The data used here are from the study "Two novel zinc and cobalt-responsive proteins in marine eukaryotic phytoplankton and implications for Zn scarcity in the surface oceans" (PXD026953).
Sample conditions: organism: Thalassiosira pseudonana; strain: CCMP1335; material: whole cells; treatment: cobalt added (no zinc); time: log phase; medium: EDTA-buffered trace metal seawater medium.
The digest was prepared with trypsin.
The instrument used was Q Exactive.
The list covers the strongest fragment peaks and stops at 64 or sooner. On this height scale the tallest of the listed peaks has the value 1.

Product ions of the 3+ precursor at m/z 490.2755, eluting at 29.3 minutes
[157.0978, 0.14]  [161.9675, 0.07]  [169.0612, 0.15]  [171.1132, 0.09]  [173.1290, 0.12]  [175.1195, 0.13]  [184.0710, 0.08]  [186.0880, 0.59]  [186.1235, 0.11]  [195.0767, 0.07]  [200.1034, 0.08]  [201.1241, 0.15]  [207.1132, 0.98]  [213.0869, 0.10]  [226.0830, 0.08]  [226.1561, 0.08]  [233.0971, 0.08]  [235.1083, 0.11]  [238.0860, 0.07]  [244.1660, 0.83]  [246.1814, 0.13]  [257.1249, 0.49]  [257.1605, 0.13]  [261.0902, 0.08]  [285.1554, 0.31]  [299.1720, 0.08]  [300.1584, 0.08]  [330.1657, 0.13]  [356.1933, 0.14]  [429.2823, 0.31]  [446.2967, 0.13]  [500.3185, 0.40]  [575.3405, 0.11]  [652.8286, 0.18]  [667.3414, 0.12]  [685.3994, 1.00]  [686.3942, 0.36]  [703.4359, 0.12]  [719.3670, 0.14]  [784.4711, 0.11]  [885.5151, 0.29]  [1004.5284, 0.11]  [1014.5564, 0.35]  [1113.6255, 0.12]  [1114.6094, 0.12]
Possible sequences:
1. VGQAVETVGQAGKPK, probability 0.99
Mods: none | Formula: C63H109N19O21 | Error: +0.1 ppm | Explained intensity: 64% | Observed mass: 1467.805 Da | Order not fixed by the main ion series: V1-G2, G9-Q10, G12-K13, P14-K15
Ions assigned:
mz,ion
157.0978,b2+
171.1132,internal-AV
173.1290,internal-TV-CO
186.0880,internal-GQ
186.1235,internal-GK
200.1034,internal-QA
201.1241,internal-TV
226.1561,y2-H2O+
244.1660,y2+
257.1249,internal-GQA
257.1605,a3+
285.1554,b3+
299.1720,internal-QAV
330.1657,internal-VET
356.1933,b4+
429.2823,y4+
500.3185,y5+
667.3414,b7-H2O+
685.3994,y7+
784.4711,y8+
885.5151,y9+
1014.5564,y10+
1113.6255,y11+
Probably mixed in: YANNGEDKESLVK (3+, m/z 489.58): b2+ 235.1083, y2+ 246.1814, y4+ 446.2967, y5+ 575.3405, y6+ 703.4359, y9+ 1004.5284